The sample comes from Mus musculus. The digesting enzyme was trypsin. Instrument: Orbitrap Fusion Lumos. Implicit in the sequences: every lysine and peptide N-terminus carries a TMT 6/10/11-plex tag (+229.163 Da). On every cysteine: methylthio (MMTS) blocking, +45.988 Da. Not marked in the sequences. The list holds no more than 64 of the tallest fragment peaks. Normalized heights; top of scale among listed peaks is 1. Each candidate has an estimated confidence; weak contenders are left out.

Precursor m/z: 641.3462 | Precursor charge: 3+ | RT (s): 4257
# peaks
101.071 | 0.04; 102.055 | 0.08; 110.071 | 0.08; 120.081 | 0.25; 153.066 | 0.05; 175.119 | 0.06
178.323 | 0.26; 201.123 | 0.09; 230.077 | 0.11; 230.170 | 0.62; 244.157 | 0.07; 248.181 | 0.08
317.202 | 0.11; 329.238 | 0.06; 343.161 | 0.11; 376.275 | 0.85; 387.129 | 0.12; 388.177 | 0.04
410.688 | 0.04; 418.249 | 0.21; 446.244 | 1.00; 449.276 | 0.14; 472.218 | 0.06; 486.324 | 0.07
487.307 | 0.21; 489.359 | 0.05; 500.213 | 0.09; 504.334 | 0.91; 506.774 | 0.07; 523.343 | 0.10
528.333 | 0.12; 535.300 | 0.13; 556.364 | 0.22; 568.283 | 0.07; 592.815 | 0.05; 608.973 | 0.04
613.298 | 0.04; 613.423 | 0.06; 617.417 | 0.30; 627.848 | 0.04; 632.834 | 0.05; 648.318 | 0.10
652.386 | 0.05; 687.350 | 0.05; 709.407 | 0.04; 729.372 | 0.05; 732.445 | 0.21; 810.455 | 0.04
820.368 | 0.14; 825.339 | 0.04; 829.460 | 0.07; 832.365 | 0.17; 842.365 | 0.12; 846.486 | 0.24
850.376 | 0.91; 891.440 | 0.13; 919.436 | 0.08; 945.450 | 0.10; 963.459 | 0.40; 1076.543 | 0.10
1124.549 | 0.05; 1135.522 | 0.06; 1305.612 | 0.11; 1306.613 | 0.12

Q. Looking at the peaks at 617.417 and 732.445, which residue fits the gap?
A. The gap equals 115.028 and corresponds to aspartate (D), which has a residue mass of 115.027.

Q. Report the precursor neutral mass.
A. 1921.017 Da = 3 × (m/z − 1.00728).

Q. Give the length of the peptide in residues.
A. Number of residues: 12.

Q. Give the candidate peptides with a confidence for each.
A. SEW[+15.9949]SDLLNDLQK
Confidence in the match: strong
Not ruled out: none

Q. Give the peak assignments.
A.
| m/z | ion |
|---|---|
| 376.275 | y(1) |
| 504.334 | y(2) |
| 617.417 | y(3) |
| 732.445 | y(4) |
| 846.486 | y(5) |
| 317.202 | b(1) |
| 446.244 | b(2) |
| 648.318 | b(3) |
| 850.376 | b(5) |
| 963.459 | b(6) |
| 1076.543 | b(7) |
| 1305.612 | b(9) |
| 486.324 | y(2)-H2O |
| 487.307 | y(2)-NH3 |
| 244.157 | y(2)-NH3++ |
| 829.460 | y(5)-NH3 |
| 832.365 | b(5)-H2O |
| 945.450 | b(6)-H2O |
| 418.249 | a(2) |
| 230.077 | int ND |
| 343.161 | int LND |
| 101.071 | imm. Q |
| 102.055 | imm. E |
| 230.170 | whole tag |
| 1306.613 | b(9) M+1 |

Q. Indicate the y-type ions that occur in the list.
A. y1, y2, y3, y4 and y5.